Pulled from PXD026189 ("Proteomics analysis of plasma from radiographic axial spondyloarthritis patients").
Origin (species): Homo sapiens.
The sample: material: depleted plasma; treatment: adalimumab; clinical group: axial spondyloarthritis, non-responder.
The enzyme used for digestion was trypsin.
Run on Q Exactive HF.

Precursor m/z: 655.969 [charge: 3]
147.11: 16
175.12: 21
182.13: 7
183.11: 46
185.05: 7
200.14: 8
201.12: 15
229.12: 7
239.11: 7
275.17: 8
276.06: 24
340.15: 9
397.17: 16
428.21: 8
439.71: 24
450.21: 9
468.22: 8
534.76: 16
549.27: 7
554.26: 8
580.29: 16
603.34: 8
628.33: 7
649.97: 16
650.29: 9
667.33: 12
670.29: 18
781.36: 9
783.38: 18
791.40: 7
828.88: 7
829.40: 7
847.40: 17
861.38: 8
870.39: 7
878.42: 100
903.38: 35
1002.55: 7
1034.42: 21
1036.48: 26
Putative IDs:
- HTASAW(+15.99)LM(+15.99)SAPNSGPHNR - high
Calculated monoisotopic mass: 1964.8911 Da
Bond coverage: 11 of 17
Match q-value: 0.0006
Protein: N-acetylmuramoyl-L-alanine amidase (PGLYRP2, Q96PD5)
Taxon: Homo sapiens
Precursor neutral mass: 1964.885 Da
Identified fragments:
| m/z | ion |
|---|---|
| 175.12 | y(1)+ |
| 239.11 | b(2)+ |
| 439.71 | y(8)++ |
| 450.21 | b(5)-H2O+ |
| 468.22 | b(5)+ |
| 580.29 | y(5)+ |
| 649.97 | prec-H2O+++ |
| 650.29 | b(12)++ |
| 667.33 | y(6)+ |
| 670.29 | b(6)+ |
| 781.36 | y(7)+ |
| 783.38 | b(7)+ |
| 828.88 | y(15)++ |
| 861.38 | y(8)-NH3+ |
| 878.42 | y(8)+ |
| 1036.48 | y(10)+ |